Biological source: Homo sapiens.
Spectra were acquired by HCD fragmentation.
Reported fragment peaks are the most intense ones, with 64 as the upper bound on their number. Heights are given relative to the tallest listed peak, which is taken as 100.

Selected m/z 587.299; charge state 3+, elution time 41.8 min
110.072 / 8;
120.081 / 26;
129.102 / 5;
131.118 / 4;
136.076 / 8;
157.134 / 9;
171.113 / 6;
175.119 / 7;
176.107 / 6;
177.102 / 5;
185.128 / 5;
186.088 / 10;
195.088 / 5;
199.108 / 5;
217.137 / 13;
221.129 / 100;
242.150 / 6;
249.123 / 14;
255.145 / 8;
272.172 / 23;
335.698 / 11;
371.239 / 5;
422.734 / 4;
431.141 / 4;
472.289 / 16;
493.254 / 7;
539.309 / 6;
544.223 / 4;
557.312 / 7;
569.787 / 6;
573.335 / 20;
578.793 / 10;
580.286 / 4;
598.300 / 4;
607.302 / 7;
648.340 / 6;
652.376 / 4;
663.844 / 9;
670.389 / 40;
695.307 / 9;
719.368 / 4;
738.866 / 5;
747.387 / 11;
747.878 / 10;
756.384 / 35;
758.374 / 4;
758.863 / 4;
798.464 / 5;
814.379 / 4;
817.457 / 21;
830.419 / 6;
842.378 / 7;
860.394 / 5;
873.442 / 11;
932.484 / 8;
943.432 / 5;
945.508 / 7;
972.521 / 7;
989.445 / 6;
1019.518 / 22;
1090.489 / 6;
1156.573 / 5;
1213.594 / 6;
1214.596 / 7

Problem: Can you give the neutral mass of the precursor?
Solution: From (m/z − 1.00728) × 3 we get 1758.875 Da.

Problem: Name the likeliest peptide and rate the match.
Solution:
- TFGQLGHSDFPTTVPR - 99%

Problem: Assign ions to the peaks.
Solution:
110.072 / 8 [imm. H];
120.081 / 26 [imm. F];
129.102 / 5 [?];
131.118 / 4 [?];
136.076 / 8 [?];
157.134 / 9 [?];
171.113 / 6 [int. LG];
175.119 / 7 [y1];
176.107 / 6 [?];
177.102 / 5 [?];
185.128 / 5 [?];
186.088 / 10 [int. GQ];
195.088 / 5 [int. GH];
199.108 / 5 [int. PT];
217.137 / 13 [?];
221.129 / 100 [a2];
242.150 / 6 [int. QL];
249.123 / 14 [b2];
255.145 / 8 [y2-NH3];
272.172 / 23 [y2];
335.698 / 11 [y6^2+];
371.239 / 5 [y3];
422.734 / 4 [?];
431.141 / 4 [?];
472.289 / 16 [y4];
493.254 / 7 [?];
539.309 / 6 [?];
544.223 / 4 [?];
557.312 / 7 [?];
569.787 / 6 [y10-H2O^2+];
573.335 / 20 [y5];
578.793 / 10 [y10^2+];
580.286 / 4 [?];
598.300 / 4 [y11-H2O^2+];
607.302 / 7 [y11^2+];
648.340 / 6 [?];
652.376 / 4 [y6-H2O];
663.844 / 9 [y12^2+];
670.389 / 40 [y6];
695.307 / 9 [?];
719.368 / 4 [?];
738.866 / 5 [?];
747.387 / 11 [?];
747.878 / 10 [y14-NH3^2+];
756.384 / 35 [y14^2+];
758.374 / 4 [?];
758.863 / 4 [?];
798.464 / 5 [?];
814.379 / 4 [?];
817.457 / 21 [y7];
830.419 / 6 [?];
842.378 / 7 [?];
860.394 / 5 [?];
873.442 / 11 [?];
932.484 / 8 [y8];
943.432 / 5 [b9];
945.508 / 7 [?];
972.521 / 7 [?];
989.445 / 6 [?];
1019.518 / 22 [y9];
1090.489 / 6 [b10];
1156.573 / 5 [y10];
1213.594 / 6 [y11];
1214.596 / 7 [y11 isotope]

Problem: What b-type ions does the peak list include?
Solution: b2, b9 and b10.

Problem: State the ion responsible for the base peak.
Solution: m/z 221.129, ion a2, the first 2 residues (TF), charge 1+, minus CO.

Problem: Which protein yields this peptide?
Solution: Alsin (ALS2, Q96Q42), residues 587 to 602.